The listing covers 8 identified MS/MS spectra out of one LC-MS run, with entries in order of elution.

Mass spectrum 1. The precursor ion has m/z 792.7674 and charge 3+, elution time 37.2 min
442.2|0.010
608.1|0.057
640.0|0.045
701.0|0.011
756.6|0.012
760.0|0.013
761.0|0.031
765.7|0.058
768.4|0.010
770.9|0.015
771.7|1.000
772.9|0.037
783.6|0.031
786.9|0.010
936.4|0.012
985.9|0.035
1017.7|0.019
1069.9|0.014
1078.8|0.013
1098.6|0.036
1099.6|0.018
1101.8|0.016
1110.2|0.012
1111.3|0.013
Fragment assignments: y17(3+) = 608.1 | y12(2+) = 640.0 | b12(2+) = 761.0 | b5 = 783.6 | b8 = 1098.6 | b8 iso1 = 1099.6
Sequence: (+229.16)-IVILDEADSM(+15.99)TSAAQAALRR
Conf.: 90%
Other candidates: -
Elemental formula: C97[13C]4H175N28[15N]O34S
Error: +5.1 ppm
Source protein: Replication factor C subunit 4 (RFC4, P35249)

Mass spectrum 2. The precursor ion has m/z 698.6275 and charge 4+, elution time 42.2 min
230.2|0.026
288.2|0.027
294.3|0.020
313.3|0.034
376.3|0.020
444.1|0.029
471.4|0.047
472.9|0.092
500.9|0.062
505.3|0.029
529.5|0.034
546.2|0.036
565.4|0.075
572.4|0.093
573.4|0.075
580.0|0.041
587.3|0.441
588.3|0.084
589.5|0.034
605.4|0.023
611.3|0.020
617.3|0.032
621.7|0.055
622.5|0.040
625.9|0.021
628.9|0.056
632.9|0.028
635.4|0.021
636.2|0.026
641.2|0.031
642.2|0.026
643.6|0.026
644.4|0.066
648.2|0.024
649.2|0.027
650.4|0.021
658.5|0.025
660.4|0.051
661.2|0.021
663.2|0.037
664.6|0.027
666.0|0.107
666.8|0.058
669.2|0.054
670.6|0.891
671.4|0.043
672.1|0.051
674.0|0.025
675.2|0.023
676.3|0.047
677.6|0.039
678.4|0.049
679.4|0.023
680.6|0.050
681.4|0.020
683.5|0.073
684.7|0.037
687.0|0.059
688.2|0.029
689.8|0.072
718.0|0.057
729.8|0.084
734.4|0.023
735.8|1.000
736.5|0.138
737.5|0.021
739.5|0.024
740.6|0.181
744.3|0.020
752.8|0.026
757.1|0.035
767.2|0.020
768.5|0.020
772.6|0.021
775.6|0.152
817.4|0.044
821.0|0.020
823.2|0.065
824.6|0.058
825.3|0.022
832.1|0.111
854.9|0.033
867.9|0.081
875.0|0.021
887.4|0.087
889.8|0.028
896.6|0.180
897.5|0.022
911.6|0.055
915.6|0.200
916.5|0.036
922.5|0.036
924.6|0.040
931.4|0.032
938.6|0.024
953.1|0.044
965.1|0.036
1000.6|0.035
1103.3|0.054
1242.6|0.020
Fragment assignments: y2 = 288.2 | y6(2+) = 472.9 | b3 = 546.2 | y5 = 587.3 | y5 iso1 = 588.3 | b10-H2O(2+) = 670.6 | y11(2+) = 775.6 | y12(2+) = 832.1 | b13(2+) = 867.9 | b6 = 887.4 | y13(2+) = 896.6 | b14-H2O(2+) = 915.6 | b7 = 1000.6 | b9 = 1242.6
Sequence: (+229.16)-DSNPDEIEIDFETLK(+229.16)PTTLR
Conf.: 99%
Other candidates: -
Elemental formula: C117[13C]8H201N27[15N]2O42
Error: +4.1 ppm
Source protein: Bromodomain-containing protein 3 (BRD3, Q15059)

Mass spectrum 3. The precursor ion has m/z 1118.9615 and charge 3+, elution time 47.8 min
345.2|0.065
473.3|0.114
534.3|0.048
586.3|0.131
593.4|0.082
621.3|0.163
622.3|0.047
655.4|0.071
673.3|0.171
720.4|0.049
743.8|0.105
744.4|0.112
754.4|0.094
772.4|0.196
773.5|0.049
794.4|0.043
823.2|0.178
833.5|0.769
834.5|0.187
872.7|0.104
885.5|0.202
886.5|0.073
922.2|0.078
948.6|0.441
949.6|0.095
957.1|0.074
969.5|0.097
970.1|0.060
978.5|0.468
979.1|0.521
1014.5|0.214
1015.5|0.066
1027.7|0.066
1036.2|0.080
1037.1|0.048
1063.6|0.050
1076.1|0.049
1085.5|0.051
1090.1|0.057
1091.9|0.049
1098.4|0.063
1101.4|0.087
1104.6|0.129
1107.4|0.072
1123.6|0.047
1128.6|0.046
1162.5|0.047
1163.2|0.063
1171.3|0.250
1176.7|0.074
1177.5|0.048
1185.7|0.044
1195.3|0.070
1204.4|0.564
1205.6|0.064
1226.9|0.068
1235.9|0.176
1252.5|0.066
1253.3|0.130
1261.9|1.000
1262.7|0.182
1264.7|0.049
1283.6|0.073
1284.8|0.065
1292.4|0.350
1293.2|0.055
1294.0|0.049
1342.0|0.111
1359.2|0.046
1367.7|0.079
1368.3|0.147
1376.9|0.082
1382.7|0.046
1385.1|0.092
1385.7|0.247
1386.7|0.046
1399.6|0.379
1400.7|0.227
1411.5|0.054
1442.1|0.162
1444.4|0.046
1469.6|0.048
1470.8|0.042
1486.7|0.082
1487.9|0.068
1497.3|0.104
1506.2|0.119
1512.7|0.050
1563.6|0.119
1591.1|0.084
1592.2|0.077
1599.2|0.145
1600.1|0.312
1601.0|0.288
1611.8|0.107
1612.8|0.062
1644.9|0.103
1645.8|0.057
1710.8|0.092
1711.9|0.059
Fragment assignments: b1 = 345.2 | b2 = 473.3 | y3 = 534.3 | b3 = 586.3 | b9(2+) = 593.4 | y4 = 621.3 | y4 iso1 = 622.3 | b4-H2O = 655.4 | b4 = 673.3 | y5 = 720.4 | a5 or y12(2+) = 744.4 | b5-H2O = 754.4 | b5 = 772.4 | b5 iso1 = 773.5 | y13(2+) = 794.4 | y14(2+) = 823.2 | y6 = 833.5 | y6 iso1 = 834.5 | y15(2+) = 872.7 | b6 = 885.5 | b6 iso1 = 886.5 | y7 = 948.6 | y7 iso1 = 949.6 | y17-H2O(2+) = 969.5 | y17(2+) = 978.5 | b7 = 1014.5 | b7 iso1 = 1015.5 | y18(2+) = 1036.2 | y8 = 1063.6 | y19(2+) = 1085.5 | b19(2+) = 1090.1 | b8 = 1128.6 | y21(2+) = 1171.3 | y9 = 1176.7 | b9 = 1185.7 | b21(2+) = 1204.4 | y22(2+) = 1235.9 | b22(2+) = 1261.9 | y23(2+) = 1292.4 | y24(2+) = 1342.0 | b24(2+) = 1367.7 | y25(2+) = 1385.7 | b11 = 1399.6 | b11 iso1 = 1400.7 | y26(2+) = 1442.1 | y12 = 1486.7 | y12 iso1 = 1487.9 | y27-NH3(2+) or y27-H2O(2+) = 1497.3 | y27(2+) = 1506.2 | b12 = 1512.7 | b13 = 1611.8 | b13 iso1 = 1612.8 | y14 = 1644.9 | y14 iso1 = 1645.8 | b14 = 1710.8 | b14 iso1 = 1711.9
Sequence: (+229.16)-DQLSVLENGVDIVVGTPGRLDDLVSTGK(+229.16)
Conf.: 99%
Other candidates: -
Elemental formula: C140[13C]8H250N36[15N]2O49
Error: +5.3 ppm
Source protein: ATP-dependent RNA helicase DDX1 (DDX1, Q92499)

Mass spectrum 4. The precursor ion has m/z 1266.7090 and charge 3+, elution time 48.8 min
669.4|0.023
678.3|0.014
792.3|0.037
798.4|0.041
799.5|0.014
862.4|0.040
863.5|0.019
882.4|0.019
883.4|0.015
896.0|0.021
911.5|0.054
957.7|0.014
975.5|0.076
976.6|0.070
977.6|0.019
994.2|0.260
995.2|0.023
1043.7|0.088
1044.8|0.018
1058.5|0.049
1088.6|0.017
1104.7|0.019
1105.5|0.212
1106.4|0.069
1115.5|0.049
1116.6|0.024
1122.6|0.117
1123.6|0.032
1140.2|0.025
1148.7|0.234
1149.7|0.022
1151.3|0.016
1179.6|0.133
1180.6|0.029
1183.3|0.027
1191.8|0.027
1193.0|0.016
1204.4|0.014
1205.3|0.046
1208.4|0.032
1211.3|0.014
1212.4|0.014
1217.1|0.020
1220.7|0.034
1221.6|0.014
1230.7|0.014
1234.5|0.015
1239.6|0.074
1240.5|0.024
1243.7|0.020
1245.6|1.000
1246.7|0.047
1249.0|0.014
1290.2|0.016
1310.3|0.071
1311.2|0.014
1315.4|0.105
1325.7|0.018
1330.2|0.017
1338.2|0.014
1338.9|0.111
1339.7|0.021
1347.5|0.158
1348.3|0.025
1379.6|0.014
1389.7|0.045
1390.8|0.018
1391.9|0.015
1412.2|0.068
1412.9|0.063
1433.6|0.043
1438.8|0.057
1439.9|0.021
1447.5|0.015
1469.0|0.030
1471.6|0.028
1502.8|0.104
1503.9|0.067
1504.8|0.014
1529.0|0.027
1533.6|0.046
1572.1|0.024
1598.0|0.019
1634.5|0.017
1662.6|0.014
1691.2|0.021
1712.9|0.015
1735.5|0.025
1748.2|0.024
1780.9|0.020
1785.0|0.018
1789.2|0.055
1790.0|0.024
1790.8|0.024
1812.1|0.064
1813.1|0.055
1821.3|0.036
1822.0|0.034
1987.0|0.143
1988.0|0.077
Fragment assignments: y6 = 792.3 | b5 = 862.4 | b5 iso1 = 863.5 | y13(2+) = 896.0 | b6 = 975.5 | y15(2+) = 994.2 | y16(2+) = 1043.7 | y9 = 1105.5 | y9 iso1 = 1106.4 | b7 = 1122.6 | b7 iso1 = 1123.6 | y18(2+) = 1148.7 | b8 = 1179.6 | b8 iso1 = 1180.6 | b17(2+) = 1183.3 | y19(2+) = 1205.3 | y10 = 1220.7 | y10 iso1 = 1221.6 | y21(2+) = 1310.3 | y22(2+) = 1338.9 | b20(2+) = 1347.5 | b10 = 1389.7 | b10 iso1 = 1390.8 | y12 = 1433.6 | y24(2+) = 1469.0 | b11 = 1502.8 | y25(2+) = 1533.6 | b26(2+) = 1691.2 | y28(2+) = 1735.5 | b27(2+) = 1748.2 | b14 = 1812.1 | b14 iso1 = 1813.1 | y15 = 1987.0 | y15 iso1 = 1988.0
Sequence: (+229.16)-VM(+15.99)QEEIFGPILPIVPVK(+229.16)NVDEAINFINER
Conf.: 99%
Other candidates: -
Elemental formula: C168[13C]8H283N39[15N]2O49S
Error: +5.5 ppm
Source protein: Aldehyde dehydrogenase family 3 member A2 (ALDH3A2, P51648)

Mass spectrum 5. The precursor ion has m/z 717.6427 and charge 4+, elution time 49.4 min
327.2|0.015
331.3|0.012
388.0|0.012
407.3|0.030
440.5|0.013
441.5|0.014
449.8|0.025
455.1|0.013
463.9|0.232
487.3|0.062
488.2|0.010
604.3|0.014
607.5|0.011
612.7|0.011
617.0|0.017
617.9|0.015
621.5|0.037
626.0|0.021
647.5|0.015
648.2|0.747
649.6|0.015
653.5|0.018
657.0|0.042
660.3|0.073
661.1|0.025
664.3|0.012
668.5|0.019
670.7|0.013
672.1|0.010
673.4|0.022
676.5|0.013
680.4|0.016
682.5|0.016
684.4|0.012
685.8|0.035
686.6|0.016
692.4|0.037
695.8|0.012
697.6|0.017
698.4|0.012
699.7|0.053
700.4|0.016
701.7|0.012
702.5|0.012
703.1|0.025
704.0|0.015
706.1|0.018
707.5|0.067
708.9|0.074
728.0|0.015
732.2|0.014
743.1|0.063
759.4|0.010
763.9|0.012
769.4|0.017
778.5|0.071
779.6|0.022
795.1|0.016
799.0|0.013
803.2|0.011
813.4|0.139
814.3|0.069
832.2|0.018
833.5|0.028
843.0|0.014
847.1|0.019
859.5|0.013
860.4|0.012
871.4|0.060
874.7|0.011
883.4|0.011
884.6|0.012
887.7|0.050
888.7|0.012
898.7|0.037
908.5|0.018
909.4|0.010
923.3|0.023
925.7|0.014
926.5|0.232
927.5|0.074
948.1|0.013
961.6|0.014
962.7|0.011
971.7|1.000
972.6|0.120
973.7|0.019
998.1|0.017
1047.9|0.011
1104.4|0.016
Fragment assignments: b6(2+) = 463.9 | b2 = 487.3 | b2 iso1 = 488.2 | y8(2+) = 626.0 | y15(3+) = 648.2 | b10(2+) = 657.0 | b11(2+) = 692.4 | y9(2+) = 707.5 | y10(2+) = 743.1 | y11(2+) = 778.5 | b5 = 813.4 | b5 iso1 = 814.3 | y14(2+) = 923.3 | b6 = 926.5 | b6 iso1 = 927.5 | y15(2+) = 971.7
Sequence: (+229.16)-EQPDNIPAFAAAYFESLLEK(+229.16)R
Conf.: 99%
Other candidates: -
Elemental formula: C126[13C]8H205N29[15N]2O38
Error: +5.1 ppm
Source protein: Sperm surface protein Sp17 (SPA17, Q15506)

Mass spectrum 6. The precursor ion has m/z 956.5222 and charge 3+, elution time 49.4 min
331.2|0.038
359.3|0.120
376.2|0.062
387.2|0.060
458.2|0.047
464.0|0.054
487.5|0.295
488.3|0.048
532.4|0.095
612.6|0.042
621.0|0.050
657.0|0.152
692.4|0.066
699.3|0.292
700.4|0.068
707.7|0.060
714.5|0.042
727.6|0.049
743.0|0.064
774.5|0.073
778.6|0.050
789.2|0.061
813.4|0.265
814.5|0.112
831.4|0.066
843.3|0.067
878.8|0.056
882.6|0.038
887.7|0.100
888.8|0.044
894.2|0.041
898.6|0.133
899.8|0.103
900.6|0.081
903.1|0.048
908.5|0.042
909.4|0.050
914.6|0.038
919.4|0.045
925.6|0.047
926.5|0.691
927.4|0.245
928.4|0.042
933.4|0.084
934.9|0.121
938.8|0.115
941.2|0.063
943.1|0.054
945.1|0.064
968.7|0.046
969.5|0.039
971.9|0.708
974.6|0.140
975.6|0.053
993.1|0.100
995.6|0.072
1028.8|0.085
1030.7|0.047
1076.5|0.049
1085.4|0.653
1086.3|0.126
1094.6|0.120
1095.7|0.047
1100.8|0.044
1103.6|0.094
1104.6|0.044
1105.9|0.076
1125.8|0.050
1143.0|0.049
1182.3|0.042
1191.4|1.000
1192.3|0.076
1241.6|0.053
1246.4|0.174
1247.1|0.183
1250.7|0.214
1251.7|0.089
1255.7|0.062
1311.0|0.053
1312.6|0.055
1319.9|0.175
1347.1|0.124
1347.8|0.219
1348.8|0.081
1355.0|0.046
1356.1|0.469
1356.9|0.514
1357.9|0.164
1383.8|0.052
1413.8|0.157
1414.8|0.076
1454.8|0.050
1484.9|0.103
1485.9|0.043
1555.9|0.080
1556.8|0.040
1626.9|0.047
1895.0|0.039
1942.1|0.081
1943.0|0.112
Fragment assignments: b1 = 359.3 | y2 = 532.4 | b10(2+) = 657.0 | b11(2+) = 692.4 | b4 = 699.3 | b4 iso1 = 700.4 | y10(2+) = 743.0 | y4 = 774.5 | y11(2+) = 778.6 | b5 = 813.4 | b5 iso1 = 814.5 | y13(2+) or y5 = 887.7 | b6-H2O = 908.5 | b6-NH3 = 909.4 | b6 = 926.5 | b6 iso1 = 927.4 | y15(2+) = 971.9 | y6 = 974.6 | y6 iso1 = 975.6 | y17(2+) = 1085.4 | b8 = 1094.6 | b8 iso1 = 1095.7 | y7 = 1103.6 | y7 iso1 = 1104.6 | y19(2+) = 1191.4 | b9 = 1241.6 | y20-H2O(2+) = 1246.4 | y8 = 1250.7 | y8 iso1 = 1251.7 | b10 = 1312.6 | b20(2+) = 1347.1 | b11 = 1383.8 | y9 = 1413.8 | y9 iso1 = 1414.8 | b12 = 1454.8 | y10 = 1484.9 | y10 iso1 = 1485.9 | y11 = 1555.9 | y11 iso1 = 1556.8 | y12 = 1626.9 | y15 = 1942.1 | y15 iso1 = 1943.0
Sequence: (+229.16)-EQPDNIPAFAAAYFESLLEK(+229.16)R
Conf.: 99%
Other candidates: -
Elemental formula: C126[13C]8H205N29[15N]2O38
Error: +6.2 ppm
Source protein: Sperm surface protein Sp17 (SPA17, Q15506)

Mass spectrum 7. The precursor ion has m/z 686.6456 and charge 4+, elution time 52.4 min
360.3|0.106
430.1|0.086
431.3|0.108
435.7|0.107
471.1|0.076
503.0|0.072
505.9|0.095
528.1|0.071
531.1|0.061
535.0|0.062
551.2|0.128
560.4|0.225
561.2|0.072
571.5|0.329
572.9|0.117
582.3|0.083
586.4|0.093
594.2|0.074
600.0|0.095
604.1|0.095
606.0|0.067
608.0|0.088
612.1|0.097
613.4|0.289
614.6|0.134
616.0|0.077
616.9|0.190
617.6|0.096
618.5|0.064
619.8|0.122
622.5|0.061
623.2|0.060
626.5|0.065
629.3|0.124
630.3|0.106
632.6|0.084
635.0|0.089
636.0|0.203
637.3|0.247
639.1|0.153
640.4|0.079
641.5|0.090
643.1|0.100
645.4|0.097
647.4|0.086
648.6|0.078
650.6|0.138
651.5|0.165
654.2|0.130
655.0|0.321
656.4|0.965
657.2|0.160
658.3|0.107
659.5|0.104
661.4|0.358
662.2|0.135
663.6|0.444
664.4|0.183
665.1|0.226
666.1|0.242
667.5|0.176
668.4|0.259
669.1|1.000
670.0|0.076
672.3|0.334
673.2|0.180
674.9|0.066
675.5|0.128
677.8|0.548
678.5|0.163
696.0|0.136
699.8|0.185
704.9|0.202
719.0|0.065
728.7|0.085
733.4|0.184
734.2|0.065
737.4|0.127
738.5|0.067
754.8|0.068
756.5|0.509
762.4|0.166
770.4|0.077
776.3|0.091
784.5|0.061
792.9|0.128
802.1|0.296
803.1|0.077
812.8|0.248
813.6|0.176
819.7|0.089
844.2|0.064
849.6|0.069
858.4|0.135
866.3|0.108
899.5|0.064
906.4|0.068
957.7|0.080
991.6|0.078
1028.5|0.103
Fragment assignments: b8(2+) = 571.5 | b3 = 586.4 | b9(2+) = 636.0 | y5 = 647.4 | y10(2+) = 737.4 | b11(2+) = 756.5 | y6 = 762.4 | y11(2+) = 802.1 | y12(2+) = 858.4 | b6 = 899.5 | b13(2+) = 991.6 | b7 = 1028.5
Sequence: (+229.16)-NLELLSEIEQLIK(+229.16)DTEELR
Conf.: 99%
Other candidates: -
Elemental formula: C115[13C]8H209N27[15N]2O40
Error: +4.1 ppm
Source protein: Serine/threonine-protein kinase MRCK alpha (CDC42BPA, Q5VT25)

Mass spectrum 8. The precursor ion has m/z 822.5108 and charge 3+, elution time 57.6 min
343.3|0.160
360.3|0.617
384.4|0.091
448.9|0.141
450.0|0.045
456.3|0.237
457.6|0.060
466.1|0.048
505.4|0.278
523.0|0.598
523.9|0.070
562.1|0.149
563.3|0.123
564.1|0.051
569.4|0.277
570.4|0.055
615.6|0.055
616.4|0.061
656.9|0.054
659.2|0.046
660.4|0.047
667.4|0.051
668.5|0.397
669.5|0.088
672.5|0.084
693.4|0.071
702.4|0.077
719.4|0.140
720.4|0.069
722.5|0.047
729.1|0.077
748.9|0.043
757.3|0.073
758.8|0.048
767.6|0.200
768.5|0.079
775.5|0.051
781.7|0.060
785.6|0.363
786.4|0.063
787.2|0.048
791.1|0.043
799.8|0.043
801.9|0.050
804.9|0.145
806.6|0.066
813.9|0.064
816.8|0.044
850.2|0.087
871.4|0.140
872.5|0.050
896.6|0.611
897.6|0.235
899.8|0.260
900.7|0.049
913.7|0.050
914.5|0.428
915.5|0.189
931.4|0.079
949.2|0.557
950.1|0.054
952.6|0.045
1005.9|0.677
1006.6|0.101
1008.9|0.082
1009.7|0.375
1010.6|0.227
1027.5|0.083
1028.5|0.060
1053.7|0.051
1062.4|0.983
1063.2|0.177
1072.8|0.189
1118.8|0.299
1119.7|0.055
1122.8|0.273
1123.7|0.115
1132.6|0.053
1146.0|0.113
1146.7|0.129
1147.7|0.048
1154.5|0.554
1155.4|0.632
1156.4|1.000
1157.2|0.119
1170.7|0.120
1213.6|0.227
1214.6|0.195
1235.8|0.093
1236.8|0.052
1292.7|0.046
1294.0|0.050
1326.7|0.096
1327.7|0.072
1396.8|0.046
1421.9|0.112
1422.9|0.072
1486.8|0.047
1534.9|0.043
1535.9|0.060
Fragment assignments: b1 = 343.3 | y5(2+) = 360.3 | b5(2+) = 384.4 | y11(3+) or b6(2+) = 448.9 | b2 = 456.3 | b7(2+) = 505.4 | y8(2+) = 523.0 | b8(2+) = 562.1 | y4 = 563.3 | y4 iso1 = 564.1 | b3 = 569.4 | b3 iso1 = 570.4 | b4 = 668.5 | b4 iso1 = 669.5 | y11(2+) = 672.5 | y5 = 719.4 | y5 iso1 = 720.4 | y12(2+) = 729.1 | b5 = 767.6 | b5 iso1 = 768.5 | y13(2+) = 785.6 | y14(2+) = 850.2 | b6 = 896.6 | b6 iso1 = 897.6 | y15(2+) = 899.8 | y7-NH3 = 914.5 | y7-NH3 iso1 = 915.5 | y16(2+) = 949.2 | y17(2+) = 1005.9 | b16(2+) = 1008.9 | b7 = 1009.7 | b7 iso1 = 1010.6 | y8-NH3 = 1027.5 | y8-NH3 iso1 = 1028.5 | y18(2+) = 1062.4 | b17(2+) = 1072.8 | b8 = 1122.8 | b8 iso1 = 1123.7 | y10-NH3 = 1213.6 | y10-NH3 iso1 = 1214.6 | b9 = 1235.8 | b9 iso1 = 1236.8 | y11-NH3 = 1326.7 | y11-NH3 iso1 = 1327.7 | b11 = 1421.9 | b11 iso1 = 1422.9 | b12 = 1534.9
Sequence: (+229.16)-LLIVVELLLGEIPDRLQFR
Conf.: 99%
Other candidates: -
Elemental formula: C113[13C]4H198N27[15N]O29
Error: +4.9 ppm
Source protein: 26S proteasome non-ATPase regulatory subunit 3 (PSMD3, O43242)

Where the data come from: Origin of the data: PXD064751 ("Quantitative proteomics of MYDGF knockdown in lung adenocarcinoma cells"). Sampled organism(s): Homo sapiens. Digest: trypsin. The instrument in this experiment was Orbitrap Fusion Lumos; ions were fragmented by CID. Fragment tolerance: 0.5 m/z.